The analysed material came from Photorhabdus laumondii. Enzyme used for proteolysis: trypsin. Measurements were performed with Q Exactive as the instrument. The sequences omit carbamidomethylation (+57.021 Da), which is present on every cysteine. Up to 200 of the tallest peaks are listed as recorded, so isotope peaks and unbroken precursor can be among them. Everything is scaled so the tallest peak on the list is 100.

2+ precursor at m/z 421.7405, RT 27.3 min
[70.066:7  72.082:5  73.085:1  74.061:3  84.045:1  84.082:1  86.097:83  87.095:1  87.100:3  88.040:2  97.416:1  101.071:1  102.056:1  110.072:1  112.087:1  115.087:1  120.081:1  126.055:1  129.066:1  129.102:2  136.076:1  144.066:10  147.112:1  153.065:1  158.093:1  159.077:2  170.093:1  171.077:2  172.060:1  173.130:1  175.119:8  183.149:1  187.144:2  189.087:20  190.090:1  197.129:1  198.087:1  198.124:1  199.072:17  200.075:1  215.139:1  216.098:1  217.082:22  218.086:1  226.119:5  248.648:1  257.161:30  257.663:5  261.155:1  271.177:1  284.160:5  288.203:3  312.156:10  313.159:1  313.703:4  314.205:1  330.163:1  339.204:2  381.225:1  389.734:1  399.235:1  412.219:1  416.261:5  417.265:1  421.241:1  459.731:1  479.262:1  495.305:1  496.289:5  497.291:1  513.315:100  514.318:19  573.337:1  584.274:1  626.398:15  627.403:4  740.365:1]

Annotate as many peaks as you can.
- y1+ +R, 175.12
- y2+ +L, 288.20
- y3+ +Q, 416.26
- y4+ +P, 513.32
- y4++, 257.16
- y5+ +L, 626.40
- y5++, 313.70
- b2+ +DT, 217.08
- b3+ +L, 330.16
- y1-NH3+, 158.09
- y2-NH3+, 271.18
- y3-NH3+, 399.24
- y4-H2O+, 495.31
- y4-NH3+, 496.29
- y4-NH3++, 248.65
- b2-H2O+, 199.07
- b3-H2O+, 312.16
- a1+, 88.04
- a2+, 189.09
- int(TL-CO), 187.14
- int(TL-H2O), 197.13
- int(PQ-CO), 198.12
- int(TL), 215.14
- int(PQ), 226.12
- int(LPQ), 339.20
- immonium P, 70.07
- immonium T, 74.06
- immonium Q-NH3, 84.05
- immonium L/I, 86.10
- immonium Q, 101.07
- immonium R-NH3, 112.09
- immonium L/I isotope, 87.10
- a2+ isotope, 190.09
- b2-H2O+ isotope, 200.08
- b2+ isotope, 218.09
- y4++ isotope, 257.66
- b3-H2O+ isotope, 313.16
- y5++ isotope, 314.21
- y3+ isotope, 417.27
- y4-NH3+ isotope, 497.29
- y4+ isotope, 514.32
- y5+ isotope, 627.40

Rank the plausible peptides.
DTLPQLR (confidence 99%)

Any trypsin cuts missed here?
None were missed.